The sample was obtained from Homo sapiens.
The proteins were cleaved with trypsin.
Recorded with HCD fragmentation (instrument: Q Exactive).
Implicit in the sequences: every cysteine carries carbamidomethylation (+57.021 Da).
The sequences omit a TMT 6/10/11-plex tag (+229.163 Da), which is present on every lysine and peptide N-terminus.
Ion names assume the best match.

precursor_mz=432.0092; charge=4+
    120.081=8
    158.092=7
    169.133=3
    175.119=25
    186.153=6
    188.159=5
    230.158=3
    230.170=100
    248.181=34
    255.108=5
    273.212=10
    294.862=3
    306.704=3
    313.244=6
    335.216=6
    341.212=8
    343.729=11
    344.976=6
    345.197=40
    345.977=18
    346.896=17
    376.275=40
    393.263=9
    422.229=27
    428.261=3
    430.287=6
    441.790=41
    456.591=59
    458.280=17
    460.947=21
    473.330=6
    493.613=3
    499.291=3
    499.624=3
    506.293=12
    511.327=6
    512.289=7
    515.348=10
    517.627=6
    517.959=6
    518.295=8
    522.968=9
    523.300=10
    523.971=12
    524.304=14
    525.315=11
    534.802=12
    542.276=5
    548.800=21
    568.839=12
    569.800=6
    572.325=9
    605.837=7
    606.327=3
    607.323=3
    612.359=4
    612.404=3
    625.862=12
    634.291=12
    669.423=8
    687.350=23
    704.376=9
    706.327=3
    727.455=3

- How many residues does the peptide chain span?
  11 residues in total.

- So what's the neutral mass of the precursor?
  It is 1724.008 Da, since (m/z − 1.00728) × 4 gives that value.

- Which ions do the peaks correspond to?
  230.17 -> cleaved tag | 294.86 -> y6^3 | 306.70 -> y3-NH3^2 | 335.22 -> y4-NH3^2 | 343.73 -> y4^2 | 345.20 -> b1 | 346.90 -> y7^3 | 376.28 -> y1 | 393.26 -> y5^2 | 422.23 -> b5^2 | 430.29 -> a2 | 441.79 -> y6^2 | 458.28 -> b2 | 460.95 -> y10^3 | 511.33 -> y7-NH3^2 | 515.35 -> y2-NH3 | 548.80 -> b8^2 | 568.84 -> y8-NH3^2 | 572.33 -> b3 | 612.40 -> y3-NH3 | 625.86 -> y9-NH3^2 | 669.42 -> y4-NH3 | 687.35 -> b4

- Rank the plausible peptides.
  DLNDRPVGPRK (high, 99%)

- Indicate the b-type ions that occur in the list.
  b1, b2, b3, b4, b5 and b8.